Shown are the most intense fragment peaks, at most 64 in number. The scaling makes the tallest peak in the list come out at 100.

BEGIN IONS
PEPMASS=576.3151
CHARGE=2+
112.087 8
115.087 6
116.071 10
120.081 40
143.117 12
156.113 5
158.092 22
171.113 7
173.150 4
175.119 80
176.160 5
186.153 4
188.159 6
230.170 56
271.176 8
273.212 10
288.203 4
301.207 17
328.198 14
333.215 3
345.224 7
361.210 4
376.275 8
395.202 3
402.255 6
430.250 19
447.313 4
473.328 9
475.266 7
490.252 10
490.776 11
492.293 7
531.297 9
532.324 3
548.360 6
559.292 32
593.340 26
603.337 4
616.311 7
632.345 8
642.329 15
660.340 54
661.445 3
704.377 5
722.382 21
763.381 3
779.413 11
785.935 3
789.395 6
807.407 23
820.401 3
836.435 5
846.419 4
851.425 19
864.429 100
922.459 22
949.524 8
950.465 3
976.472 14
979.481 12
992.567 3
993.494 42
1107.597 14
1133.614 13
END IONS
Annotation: 112.087 is immonium R-NH3 | 120.081 is immonium F | 143.117 is int. GI-CO | 158.092 is y1-NH3 | 171.113 is int. GI | 175.119 is y1 | 230.170 is intact tag | 271.176 is y2-NH3 | 273.212 is a1 | 288.203 is y2 | 301.207 is b1 | 328.198 is y3-NH3 | 345.224 is y3 | 402.255 is a2 | 430.250 is b2 | 475.266 is y4-NH3 | 492.293 is y4 | 531.297 is a3 | 559.292 is b3 | 593.340 is y5 | 632.345 is a4 | 642.329 is b4-H2O | 660.340 is b4 | 704.377 is y6-H2O | 722.382 is y6 | 779.413 is a5 | 789.395 is b5-H2O | 807.407 is b5 | 836.435 is a6 | 846.419 is b6-H2O | 851.425 is y7 | 864.429 is b6
First choice: (+229.16)-AEETFGIR (confidence 0.99)
Molecular formula: C48[13C]4H83N12[15N]O16; Share of listed intensity explained: 72%; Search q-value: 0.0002; Source protein: Queuine tRNA-ribosyltransferase (tgt, P66904); Location: 325-332; Precursor neutral mass: 1150.616 Da; Order taken from the database: none

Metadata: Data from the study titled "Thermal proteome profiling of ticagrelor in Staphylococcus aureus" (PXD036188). The specimen is from Staphylococcus aureus. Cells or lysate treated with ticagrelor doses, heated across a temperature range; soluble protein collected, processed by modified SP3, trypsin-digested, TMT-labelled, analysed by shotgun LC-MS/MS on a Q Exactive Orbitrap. Sample details: tmt mix: ticagrelor doses and temperatures (2D thermal proteome profiling). The peptides come from proteins digested with trypsin. Mass spectrometer: Q Exactive.